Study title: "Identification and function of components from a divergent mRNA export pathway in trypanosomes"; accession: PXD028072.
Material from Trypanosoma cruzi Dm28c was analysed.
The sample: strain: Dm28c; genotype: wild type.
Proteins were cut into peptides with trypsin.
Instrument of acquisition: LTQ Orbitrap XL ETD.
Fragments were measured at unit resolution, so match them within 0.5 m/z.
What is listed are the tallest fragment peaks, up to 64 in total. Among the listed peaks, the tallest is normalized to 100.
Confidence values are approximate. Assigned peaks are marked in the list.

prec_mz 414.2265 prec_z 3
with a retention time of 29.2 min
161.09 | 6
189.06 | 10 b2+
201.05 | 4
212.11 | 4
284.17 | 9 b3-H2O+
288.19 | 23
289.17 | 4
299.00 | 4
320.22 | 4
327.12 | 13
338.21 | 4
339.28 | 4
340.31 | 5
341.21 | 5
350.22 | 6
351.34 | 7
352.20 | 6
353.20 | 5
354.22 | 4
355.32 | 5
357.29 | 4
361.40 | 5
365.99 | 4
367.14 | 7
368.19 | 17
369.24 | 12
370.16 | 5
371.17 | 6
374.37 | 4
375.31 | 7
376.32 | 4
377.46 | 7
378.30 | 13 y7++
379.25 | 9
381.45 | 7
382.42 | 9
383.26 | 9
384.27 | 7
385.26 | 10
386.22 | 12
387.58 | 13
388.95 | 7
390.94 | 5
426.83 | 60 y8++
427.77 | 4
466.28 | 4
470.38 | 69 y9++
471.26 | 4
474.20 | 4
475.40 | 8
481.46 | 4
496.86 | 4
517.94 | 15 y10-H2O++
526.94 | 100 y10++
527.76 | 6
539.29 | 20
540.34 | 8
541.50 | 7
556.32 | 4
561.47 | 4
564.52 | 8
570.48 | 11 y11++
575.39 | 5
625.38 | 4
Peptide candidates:
* TSLSPGSHVVTR - 0.99
Modified residues: none
Elemental formula: C52H89N17O18
Cleavages seen: 5 of 11
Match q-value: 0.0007
Species: Trypanosoma cruzi
Neutral mass: 1239.658 Da